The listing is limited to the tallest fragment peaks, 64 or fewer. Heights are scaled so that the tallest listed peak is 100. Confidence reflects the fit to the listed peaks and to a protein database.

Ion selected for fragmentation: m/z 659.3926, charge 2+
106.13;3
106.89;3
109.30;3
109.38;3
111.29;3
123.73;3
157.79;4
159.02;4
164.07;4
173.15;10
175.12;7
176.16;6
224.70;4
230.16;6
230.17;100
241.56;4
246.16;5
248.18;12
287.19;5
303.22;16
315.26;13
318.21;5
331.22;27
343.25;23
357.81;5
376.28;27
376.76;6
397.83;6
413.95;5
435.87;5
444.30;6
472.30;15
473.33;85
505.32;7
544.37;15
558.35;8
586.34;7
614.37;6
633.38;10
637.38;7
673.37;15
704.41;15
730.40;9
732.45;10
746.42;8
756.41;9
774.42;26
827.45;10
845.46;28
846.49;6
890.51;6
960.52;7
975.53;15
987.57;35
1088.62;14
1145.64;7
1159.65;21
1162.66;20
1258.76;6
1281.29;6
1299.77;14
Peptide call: (tmt)-LENSTAPK(tmt)
Confidence: 0.99
Next best: none
PTMs: a TMT 6/10/11-plex tag on the N-terminus and a TMT 6/10/11-plex tag on K8 | Molecular formula: C52[13C]8H102N12[15N]2O18 | Calculated mass: 1316.7706 Da | Mass error: +0.1 ppm | Share of listed intensity explained: 54% | Protein: Splicing factor 3b subunit 2 (SF3B2, A0A8C0NVF2) | Residues: 413-420 | Neutral mass: 1316.771 Da | Residues whose order the peaks leave open: none
Fragment matches: {"cleaved tag": 230.17, "y(2)": 473.33, "b(6)": 845.46, "y(1)": 376.28, "b(5)": 774.42, "b(1)": 343.25, "y(7)": 975.53, "b(2)": 472.30, "y(3)": 544.37, "b(4)": 673.37, "a(1)": 315.26, "b(6)-H2O": 827.45, "y(5)": 732.45, "b(5)-H2O": 756.41, "a(3)": 558.35, "a(5)": 746.42, "b(3)": 586.34, "y(6)": 846.49, "a(2)": 444.30}

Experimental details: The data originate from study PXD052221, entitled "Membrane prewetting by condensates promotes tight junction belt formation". The sample was taken from Canis lupus familiaris. Experimental condition: strain: MDCK-II. The digest was prepared with trypsin. Source instrument: Orbitrap Fusion Lumos.